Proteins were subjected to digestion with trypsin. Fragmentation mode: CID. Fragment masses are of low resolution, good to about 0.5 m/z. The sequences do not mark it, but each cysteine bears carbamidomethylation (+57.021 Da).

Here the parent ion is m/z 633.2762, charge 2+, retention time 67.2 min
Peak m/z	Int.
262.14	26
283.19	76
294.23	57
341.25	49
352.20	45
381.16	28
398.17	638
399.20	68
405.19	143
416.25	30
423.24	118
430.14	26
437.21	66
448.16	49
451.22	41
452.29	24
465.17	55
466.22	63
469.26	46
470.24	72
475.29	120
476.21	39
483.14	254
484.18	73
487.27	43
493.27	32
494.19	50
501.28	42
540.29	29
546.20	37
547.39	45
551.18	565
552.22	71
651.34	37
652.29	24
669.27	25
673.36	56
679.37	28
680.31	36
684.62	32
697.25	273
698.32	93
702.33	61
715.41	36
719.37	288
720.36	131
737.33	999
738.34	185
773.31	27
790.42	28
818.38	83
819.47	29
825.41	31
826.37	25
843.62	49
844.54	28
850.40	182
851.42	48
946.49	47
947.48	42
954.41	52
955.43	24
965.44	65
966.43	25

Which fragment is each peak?
y5 737.33, b4-18 398.17, y4 551.18, y5-18 719.37, b6-18 697.25, y7^2+ 483.14, y5 M+1 738.34, y6 850.40, y3-18 405.19, y5-18 M+1 720.36, y3 423.24, b3-18 283.19, y4 M+1 552.22, y7 965.44, y2 294.23, b8-18 954.41, y6 M+1 851.42, b6 715.41, b7-18 825.41, b4 416.25, y7 M+1 966.43

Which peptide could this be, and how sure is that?
EGNDLWQEM[+15.9949]K, probability 0.99

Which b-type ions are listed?
b4 and b6.